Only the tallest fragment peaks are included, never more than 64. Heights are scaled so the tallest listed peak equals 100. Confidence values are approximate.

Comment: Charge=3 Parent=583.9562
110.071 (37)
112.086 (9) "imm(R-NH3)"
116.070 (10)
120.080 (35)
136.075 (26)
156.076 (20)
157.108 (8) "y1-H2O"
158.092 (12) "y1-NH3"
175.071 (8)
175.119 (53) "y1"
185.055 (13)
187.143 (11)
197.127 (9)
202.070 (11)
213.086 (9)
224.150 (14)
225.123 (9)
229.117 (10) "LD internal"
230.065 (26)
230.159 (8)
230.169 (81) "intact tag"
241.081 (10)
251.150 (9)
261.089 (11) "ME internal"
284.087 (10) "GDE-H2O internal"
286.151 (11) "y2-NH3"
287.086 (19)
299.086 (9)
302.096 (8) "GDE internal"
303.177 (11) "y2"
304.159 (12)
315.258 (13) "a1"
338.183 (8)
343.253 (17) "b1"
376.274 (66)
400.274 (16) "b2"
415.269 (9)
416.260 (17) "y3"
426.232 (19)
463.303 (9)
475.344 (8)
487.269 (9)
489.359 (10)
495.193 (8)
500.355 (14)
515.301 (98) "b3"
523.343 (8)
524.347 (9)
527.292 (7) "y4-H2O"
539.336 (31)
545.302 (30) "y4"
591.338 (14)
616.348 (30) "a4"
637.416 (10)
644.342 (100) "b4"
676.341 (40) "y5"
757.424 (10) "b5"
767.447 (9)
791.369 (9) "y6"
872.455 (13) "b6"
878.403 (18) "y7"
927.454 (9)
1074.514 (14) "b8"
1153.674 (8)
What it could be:
1. [TMT6plex]-IGDELDSN[Deamidated]MELQR	confident
Modifications: a TMT 6/10/11-plex tag on the N-terminus and deamidation on N8 | Formula: C69[13C]4H121N18[15N]O28S | Calculated monoisotopic mass: 1748.8454 Da | Mass error: +0.8 ppm | Matched intensity: 54% | Bonds covered: 12 of 12 | Protein: Apoptosis regulator BAX (BAX, Q07812) | Location: 66-78

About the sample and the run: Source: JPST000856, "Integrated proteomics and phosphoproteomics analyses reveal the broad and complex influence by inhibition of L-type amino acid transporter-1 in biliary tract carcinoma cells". Sampled organism(s): Homo sapiens. The sample: strain: KKU-213; material: biliary tract cancer cells; extract: whole proteome. Digestion enzyme: trypsin. Tandem mass spectra were obtained on Q Exactive.